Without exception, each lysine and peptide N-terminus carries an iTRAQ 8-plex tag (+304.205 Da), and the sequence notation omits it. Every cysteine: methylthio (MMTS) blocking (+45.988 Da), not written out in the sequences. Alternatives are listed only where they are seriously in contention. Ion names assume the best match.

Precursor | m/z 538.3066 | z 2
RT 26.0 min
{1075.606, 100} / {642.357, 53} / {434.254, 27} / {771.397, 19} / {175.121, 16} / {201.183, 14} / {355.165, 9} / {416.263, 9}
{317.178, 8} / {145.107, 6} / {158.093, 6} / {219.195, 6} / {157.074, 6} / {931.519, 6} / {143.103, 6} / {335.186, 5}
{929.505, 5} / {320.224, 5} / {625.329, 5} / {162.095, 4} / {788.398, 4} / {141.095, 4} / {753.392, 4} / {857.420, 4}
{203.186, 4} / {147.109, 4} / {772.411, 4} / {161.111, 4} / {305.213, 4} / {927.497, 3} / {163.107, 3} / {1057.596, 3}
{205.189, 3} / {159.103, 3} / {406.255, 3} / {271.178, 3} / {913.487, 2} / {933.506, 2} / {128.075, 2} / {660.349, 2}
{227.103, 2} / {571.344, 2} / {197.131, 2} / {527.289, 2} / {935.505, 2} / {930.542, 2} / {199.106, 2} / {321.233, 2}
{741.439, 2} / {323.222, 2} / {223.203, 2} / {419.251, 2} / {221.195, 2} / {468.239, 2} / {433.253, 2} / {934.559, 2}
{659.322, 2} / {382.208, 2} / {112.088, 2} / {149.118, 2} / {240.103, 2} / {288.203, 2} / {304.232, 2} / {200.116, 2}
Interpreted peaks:
112.088: imm. R-NH3
158.093: y1-NH3
175.121: y1
305.213: cleaved tag
406.255: a1
434.254: b1
625.329: y6-NH3
642.357: y6
1075.606: precursor
Putative IDs:
1) EDAIAPR [30%]
Neutral mass: 1074.599 Da

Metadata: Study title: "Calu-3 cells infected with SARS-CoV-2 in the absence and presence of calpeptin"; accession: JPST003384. Sample from Homo sapiens. The sample: strain: Calu-3; material: cells. enzyme=trypsin. Acquisition instrument: TripleTOF 5600.